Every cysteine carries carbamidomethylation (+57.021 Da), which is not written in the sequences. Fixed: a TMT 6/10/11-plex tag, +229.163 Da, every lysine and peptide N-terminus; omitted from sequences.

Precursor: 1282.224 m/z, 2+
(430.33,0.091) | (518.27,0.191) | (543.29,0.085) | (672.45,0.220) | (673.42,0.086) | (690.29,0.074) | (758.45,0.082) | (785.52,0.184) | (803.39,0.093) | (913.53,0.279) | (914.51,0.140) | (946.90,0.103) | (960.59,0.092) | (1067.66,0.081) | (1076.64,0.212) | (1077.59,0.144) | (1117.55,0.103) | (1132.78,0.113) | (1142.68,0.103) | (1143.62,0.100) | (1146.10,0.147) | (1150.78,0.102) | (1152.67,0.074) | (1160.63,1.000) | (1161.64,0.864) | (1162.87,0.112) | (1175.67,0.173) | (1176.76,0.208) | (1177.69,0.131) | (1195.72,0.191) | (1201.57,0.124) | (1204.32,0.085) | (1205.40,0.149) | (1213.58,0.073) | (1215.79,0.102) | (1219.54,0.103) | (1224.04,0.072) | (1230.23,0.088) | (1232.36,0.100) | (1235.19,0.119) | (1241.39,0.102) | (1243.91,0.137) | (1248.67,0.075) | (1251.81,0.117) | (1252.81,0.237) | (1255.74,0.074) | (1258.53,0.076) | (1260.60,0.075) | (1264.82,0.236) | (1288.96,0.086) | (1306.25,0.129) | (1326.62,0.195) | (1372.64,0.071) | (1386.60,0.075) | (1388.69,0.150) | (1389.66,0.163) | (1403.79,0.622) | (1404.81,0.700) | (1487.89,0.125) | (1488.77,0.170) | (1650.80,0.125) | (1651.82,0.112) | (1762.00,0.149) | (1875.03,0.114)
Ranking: {"TVLELQYVLDKLGDDEVR": "99%"}
PTMs: only the fixed ones
Theoretical neutral mass: 2562.4311 Da
Bonds covered: 11 of 17
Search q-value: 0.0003
Residues the ladder does not order: T1-V2, L9-D10, G13-D14, D15-R18
Explained peaks:
(430.33,0.091) [b2] | (518.27,0.191) [y4] | (543.29,0.085) [b3] | (672.45,0.220) [b4] | (673.42,0.086) [b4 isotope] | (690.29,0.074) [y6] | (758.45,0.082) [?] | (785.52,0.184) [b5] | (803.39,0.093) [y7] | (913.53,0.279) [b6] | (914.51,0.140) [b6 isotope] | (946.90,0.103) [?] | (960.59,0.092) [?] | (1067.66,0.081) [y16^2] | (1076.64,0.212) [b7] | (1077.59,0.144) [b7 isotope] | (1117.55,0.103) [?] | (1132.78,0.113) [?] | (1142.68,0.103) [y8-H2O] | (1143.62,0.100) [?] | (1146.10,0.147) [?] | (1150.78,0.102) [?] | (1152.67,0.074) [?] | (1160.63,1.000) [y8] | (1161.64,0.864) [y8 isotope] | (1162.87,0.112) [?] | (1175.67,0.173) [b8] | (1176.76,0.208) [?] | (1177.69,0.131) [?] | (1195.72,0.191) [?] | (1201.57,0.124) [?] | (1204.32,0.085) [?] | (1205.40,0.149) [?] | (1213.58,0.073) [?] | (1215.79,0.102) [?] | (1219.54,0.103) [?] | (1224.04,0.072) [?] | (1230.23,0.088) [?] | (1232.36,0.100) [?] | (1235.19,0.119) [?] | (1241.39,0.102) [?] | (1243.91,0.137) [?] | (1248.67,0.075) [?] | (1251.81,0.117) [?] | (1252.81,0.237) [?] | (1255.74,0.074) [?] | (1258.53,0.076) [y9-NH3] | (1260.60,0.075) [?] | (1264.82,0.236) [?] | (1288.96,0.086) [?] | (1306.25,0.129) [?] | (1326.62,0.195) [?] | (1372.64,0.071) [?] | (1386.60,0.075) [?] | (1388.69,0.150) [y10] | (1389.66,0.163) [y10 isotope] | (1403.79,0.622) [b10] | (1404.81,0.700) [?] | (1487.89,0.125) [y11] | (1488.77,0.170) [?] | (1650.80,0.125) [y12] | (1651.82,0.112) [y12 isotope] | (1762.00,0.149) [y13-NH3] | (1875.03,0.114) [y14-NH3]

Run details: The sample under study is from Homo sapiens. The sample: fraction: 18. The sample was digested using trypsin. Fragment spectra were generated by CID and measured on Orbitrap Fusion Lumos. Fragment tolerance: 0.5 m/z.